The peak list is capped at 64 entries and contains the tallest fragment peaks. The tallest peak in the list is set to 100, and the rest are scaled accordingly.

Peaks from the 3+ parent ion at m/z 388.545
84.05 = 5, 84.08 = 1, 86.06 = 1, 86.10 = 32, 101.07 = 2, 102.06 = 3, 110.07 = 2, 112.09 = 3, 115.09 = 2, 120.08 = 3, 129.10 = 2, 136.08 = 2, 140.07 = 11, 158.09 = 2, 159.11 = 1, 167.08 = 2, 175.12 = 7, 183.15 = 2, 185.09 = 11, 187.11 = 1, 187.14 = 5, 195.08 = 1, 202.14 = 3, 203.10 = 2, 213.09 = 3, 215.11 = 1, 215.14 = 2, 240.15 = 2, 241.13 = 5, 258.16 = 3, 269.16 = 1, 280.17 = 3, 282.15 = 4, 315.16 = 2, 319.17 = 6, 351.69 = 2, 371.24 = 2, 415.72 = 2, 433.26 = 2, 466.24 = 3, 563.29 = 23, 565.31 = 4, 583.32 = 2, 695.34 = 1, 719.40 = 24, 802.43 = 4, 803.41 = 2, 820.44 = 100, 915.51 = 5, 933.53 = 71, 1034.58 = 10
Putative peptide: ETLTRPFSGR
Confidence: secure
Chemical formula: C50H82N16O16; Monoisotopic mass: 1162.6095 Da; Matched intensity: 83%; Bonds covered: 8 of 9; Organism: Homo sapiens; Measured neutral mass: 1162.613 Da
Interpreted peaks: 175.12 (y1), 319.17 (y3), 466.24 (y4), 563.29 (y5), 282.15 (y5(2+)), 719.40 (y6), 820.44 (y7), 933.53 (y8), 1034.58 (y9), 158.09 (y1-17), 215.11 (y2-17), 351.69 (y6-17(2+)), 802.43 (y7-18), 803.41 (y7-17), 915.51 (y8-18), 213.09 (b2-18), 583.32 (b5-18), 102.06 (a1), 203.10 (a2), 187.14 (int TL-28), 215.14 (int TL), 240.15 (int TR-18), 258.16 (int TR), 84.05 (Imm-E-18), 86.10 (Imm-L/I), 112.09 (Imm-R-17), 120.08 (Imm-F)

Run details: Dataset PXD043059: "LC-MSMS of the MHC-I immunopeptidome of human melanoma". The sample material stems from Homo sapiens. Recorded for this sample: extract: MHC class I immunoprecipitated peptides. Peptides analyzed as is, no protease digest. The mass spectrometer was orbitrap.